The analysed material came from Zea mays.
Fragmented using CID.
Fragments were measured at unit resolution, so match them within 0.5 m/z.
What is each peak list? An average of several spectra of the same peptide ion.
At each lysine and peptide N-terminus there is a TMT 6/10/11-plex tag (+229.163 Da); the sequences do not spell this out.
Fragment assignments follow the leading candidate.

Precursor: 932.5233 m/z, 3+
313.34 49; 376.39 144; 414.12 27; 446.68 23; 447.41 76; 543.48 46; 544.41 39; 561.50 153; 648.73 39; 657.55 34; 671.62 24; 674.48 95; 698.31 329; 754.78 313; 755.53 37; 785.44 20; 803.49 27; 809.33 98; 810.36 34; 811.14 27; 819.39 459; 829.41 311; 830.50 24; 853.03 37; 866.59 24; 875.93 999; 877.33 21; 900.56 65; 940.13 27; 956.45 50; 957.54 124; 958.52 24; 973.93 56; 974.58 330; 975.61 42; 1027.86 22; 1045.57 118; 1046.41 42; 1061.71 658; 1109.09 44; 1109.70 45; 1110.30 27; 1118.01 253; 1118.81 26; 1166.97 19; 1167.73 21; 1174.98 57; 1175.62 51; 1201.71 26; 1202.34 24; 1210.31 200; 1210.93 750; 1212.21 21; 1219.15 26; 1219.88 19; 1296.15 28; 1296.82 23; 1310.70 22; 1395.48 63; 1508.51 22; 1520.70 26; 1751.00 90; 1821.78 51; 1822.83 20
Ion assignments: y1 at 376.39, y2 at 447.41, y3 at 561.50, y4 at 674.48, y5 at 803.49, y7 at 974.58, y8 at 1045.57, b2 at 414.12, b4 at 671.62, b6 at 829.41, b9 at 1167.73, b10 at 1296.82, b11^2 at 698.31, b12^2 at 754.78, b13^2 at 819.39, b14 at 1751.00, b14^2 at 875.93, b16^2 at 940.13, b18^2 at 1061.71, b21^2 at 1210.93, y6-NH3 at 900.56, y7-NH3 at 957.54, b19-H2O^2 at 1109.09, b21-H2O^2 at 1201.71, b19^2 or y19-H2O^2 at 1118.01, b6+i at 830.50, y7-NH3+i at 958.52, y7+i at 975.61, y8+i at 1046.41
ID: ALEQSAPQLEVLEIAGNEINAK 99%
Monoisotopic mass: 2794.5482 Da; Matched intensity: 80%; Bond coverage: 16 of 21; Residues whose order the peaks leave open: A1-L2, E3-Q4, S5-A6, P7-L9